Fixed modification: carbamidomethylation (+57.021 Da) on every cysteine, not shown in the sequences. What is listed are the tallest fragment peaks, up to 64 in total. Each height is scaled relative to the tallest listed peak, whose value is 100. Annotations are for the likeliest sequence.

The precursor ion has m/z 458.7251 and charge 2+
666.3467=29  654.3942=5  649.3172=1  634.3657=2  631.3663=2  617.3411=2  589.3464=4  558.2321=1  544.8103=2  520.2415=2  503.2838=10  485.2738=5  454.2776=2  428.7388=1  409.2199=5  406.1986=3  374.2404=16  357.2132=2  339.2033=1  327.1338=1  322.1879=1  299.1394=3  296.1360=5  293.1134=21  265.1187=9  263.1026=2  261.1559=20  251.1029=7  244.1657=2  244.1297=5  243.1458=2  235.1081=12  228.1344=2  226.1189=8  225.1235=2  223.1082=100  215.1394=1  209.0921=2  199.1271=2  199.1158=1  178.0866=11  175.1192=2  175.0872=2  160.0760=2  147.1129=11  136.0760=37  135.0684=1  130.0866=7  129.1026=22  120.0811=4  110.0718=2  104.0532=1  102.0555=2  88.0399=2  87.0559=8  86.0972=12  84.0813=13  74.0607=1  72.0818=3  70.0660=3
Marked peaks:
84.0813,imm. K-NH3
86.0972,imm. L/I
87.0559,imm. N
102.0555,imm. E
129.1026,y1-H2O
130.0866,y1-NH3
136.0760,imm. Y
147.1129,y1
223.1082,a2
228.1344,internal LN
243.1458,y2-H2O
244.1297,y2-NH3
251.1029,b2
261.1559,y2
265.1187,internal YE-CO
293.1134,internal YE
299.1394,internal YY-CO
327.1338,internal YY
357.2132,y3-NH3
374.2404,y3
406.1986,internal YEL
485.2738,y4-H2O
503.2838,y4
520.2415,internal YELN
649.3172,y5-NH3
666.3467,y5
Rank 1: SYYELNK
Est. probability: 0.50
Other contenders: SYYEINK 0.50
The sequence fits with Ile and with Leu.

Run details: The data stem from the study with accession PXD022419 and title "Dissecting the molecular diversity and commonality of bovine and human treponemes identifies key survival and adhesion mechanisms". Cleavage enzyme: trypsin. Tandem mass spectra were obtained on Q Exactive.